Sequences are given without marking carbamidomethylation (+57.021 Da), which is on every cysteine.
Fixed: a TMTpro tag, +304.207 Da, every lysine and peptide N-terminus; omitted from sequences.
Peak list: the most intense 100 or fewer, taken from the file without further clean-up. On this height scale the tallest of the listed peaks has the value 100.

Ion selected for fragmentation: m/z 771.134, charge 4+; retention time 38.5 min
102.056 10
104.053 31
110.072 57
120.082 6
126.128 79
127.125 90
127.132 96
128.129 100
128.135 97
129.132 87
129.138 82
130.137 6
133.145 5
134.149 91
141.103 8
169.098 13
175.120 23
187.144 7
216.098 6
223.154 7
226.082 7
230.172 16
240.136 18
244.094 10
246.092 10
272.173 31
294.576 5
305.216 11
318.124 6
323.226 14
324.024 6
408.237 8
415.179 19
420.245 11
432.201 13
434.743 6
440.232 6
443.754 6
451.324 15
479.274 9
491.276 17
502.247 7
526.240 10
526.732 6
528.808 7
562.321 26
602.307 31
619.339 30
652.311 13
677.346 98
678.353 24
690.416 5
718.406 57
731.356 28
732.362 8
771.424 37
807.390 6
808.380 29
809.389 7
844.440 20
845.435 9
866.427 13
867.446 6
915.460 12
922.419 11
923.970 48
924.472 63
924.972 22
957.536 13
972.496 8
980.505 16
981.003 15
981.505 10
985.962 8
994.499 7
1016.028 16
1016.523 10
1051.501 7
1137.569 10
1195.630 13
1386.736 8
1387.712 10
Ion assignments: y1 (175.120), y3 (432.201), y5 (602.307), y6 (731.356), y7 (844.440), y10 (1195.630), y16²⁺ (923.970), y17²⁺ (980.505), y18²⁺ (1016.028), y20²⁺ (1137.569), b1 (420.245), b2 (491.276), b3 (562.321), b4 (677.346), b5 (808.380), b6 (922.419), y2-NH3 (318.124), y3-NH3 (415.179), y15-H2O²⁺ (866.427), y16-NH3²⁺ (915.460), b16-NH3²⁺ (985.962), int NE-CO (216.098), int NE-H2O (226.082), int NE (244.094), int MN (246.092), int PGERPD (652.311), imm(E) (102.056), imm(M) (104.053), imm(H) (110.072), tag ion (305.216), reporter ion (126.128), reporter ion (127.125), reporter ion (127.132), reporter ion (128.129), reporter ion (128.135), reporter ion (129.132), reporter ion (129.138), reporter ion (130.137), reporter ion (133.145), reporter ion (134.149), b4 isotope (678.353), y6 isotope (732.362), b5 isotope (809.389), y16²⁺ isotope (924.472), y16²⁺ 2nd isotope (924.972), y17²⁺ isotope (981.003), y17²⁺ 2nd isotope (981.505), y18²⁺ isotope (1016.523)
Match: DAADMNEALPGERPDTIHLEGLPCR
Certainty: 99%
PTMs: only the fixed ones
Calculated monoisotopic mass: 3080.4980 Da
From protein: A-kinase anchoring protein 17A (Akap17a, A0AAA9WW07)
Taxon: Mus musculus
Precursor neutral mass: 3080.507 Da
Order taken from the database: P10-D15, T16-H18, G21-L22, P23-C24

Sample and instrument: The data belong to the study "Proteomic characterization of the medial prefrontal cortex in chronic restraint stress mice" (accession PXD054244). Origin (species): Mus musculus. Sample conditions: material: medial prefrontal cortex. Proteins were subjected to digestion with trypsin. For these measurements the instrument was Orbitrap Fusion Lumos.